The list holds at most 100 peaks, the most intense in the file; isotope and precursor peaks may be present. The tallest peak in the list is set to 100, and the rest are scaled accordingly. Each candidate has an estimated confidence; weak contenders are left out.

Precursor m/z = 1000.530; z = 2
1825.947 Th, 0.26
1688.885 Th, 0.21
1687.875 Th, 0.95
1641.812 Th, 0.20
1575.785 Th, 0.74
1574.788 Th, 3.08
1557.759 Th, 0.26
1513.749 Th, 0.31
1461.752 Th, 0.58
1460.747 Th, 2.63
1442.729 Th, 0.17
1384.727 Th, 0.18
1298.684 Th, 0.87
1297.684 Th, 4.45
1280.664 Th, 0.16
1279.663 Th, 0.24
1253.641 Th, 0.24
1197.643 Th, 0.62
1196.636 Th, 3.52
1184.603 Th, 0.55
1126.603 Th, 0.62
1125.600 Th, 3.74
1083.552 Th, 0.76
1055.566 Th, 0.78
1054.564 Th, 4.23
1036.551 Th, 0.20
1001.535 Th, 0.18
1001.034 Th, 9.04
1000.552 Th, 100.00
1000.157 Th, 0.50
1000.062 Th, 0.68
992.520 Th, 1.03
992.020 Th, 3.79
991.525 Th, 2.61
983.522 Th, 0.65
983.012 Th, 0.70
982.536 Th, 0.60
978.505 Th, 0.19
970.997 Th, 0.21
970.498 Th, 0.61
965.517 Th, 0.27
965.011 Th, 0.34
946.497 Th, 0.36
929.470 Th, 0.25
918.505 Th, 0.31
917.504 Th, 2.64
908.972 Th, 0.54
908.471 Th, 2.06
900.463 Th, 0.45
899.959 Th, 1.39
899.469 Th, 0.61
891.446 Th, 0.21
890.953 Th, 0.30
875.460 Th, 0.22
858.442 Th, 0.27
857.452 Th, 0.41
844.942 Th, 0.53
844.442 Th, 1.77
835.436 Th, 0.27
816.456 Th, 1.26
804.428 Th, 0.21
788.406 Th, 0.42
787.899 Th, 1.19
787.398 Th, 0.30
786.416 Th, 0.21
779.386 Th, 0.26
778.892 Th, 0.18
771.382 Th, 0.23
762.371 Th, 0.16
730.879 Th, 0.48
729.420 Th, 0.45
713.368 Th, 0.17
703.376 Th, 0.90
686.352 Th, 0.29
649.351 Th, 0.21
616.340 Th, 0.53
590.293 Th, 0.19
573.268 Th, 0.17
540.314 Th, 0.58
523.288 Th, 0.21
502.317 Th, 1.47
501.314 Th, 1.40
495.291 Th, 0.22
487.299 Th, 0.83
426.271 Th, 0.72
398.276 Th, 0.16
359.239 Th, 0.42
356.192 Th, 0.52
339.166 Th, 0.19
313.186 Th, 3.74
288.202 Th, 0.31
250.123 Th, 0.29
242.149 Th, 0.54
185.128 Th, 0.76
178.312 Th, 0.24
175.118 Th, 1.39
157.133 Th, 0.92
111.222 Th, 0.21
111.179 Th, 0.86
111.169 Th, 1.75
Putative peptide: AIQLNYTAAHTSLEQAIR
Match confidence: 0.99
PTMs: none
Formula: C87H142N26O28
Calculated mass: 1999.0487 Da
Explained intensity: 36%
Bonds covered: 17 of 17
Observed mass: 1999.045 Da
Fragment annotation:
ion	m/z
a2	157.133
y1	175.118
b2	185.128
IQ internal	242.149
y2	288.202
b3	313.186
QLN internal	356.192
y3	359.239
a4	398.276
b4	426.271
y4	487.299
b5-17	523.288
b5	540.314
y5	616.340
y12^2+	649.351
b6-17	686.352
b6	703.376
y6	729.420
y13^2+	730.879
y14-18^2+	778.892
y14-17^2+	779.386
b7-18	786.416
b7-17	787.398
y14^2+	787.899
y14^2+ isotope	788.406
b7	804.428
y7	816.456
y15-18^2+	835.436
y15^2+	844.442
y15^2+ isotope	844.942
b8-18	857.452
b8-17	858.442
b8	875.460
y16-18^2+	899.469
y16-17^2+	899.959
y16-17^2+ isotope	900.463
y16^2+	908.471
y16^2+ isotope	908.972
y8	917.504
a9	918.505
b9-17	929.470
b9	946.497
y17^2+	965.011
y17^2+ isotope	965.517
precursor-18^2+	991.525
precursor-17^2+	992.020
precursor-17^2+ isotope	992.520
y9-18	1036.551
y9	1054.564
a10	1055.566
b10	1083.552
y10	1125.600
y10 isotope	1126.603
b11	1184.603
y11	1196.636
y11 isotope	1197.643
y12-18	1279.663
y12-18 isotope	1280.664
y12	1297.684
y12 isotope	1298.684
b13	1384.727
y13-18	1442.729
y13	1460.747
y13 isotope	1461.752
b14	1513.749
y14-17	1557.759
y14	1574.788
y14 isotope	1575.785
b15	1641.812
y15	1687.875
y15 isotope	1688.885
b17	1825.947

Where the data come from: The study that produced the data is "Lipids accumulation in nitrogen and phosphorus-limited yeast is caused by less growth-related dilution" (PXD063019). Species listed for the study: Yarrowia lipolytica and Rhodotorula toruloides. The protease here was trypsin. The experiment used HCD for fragmentation.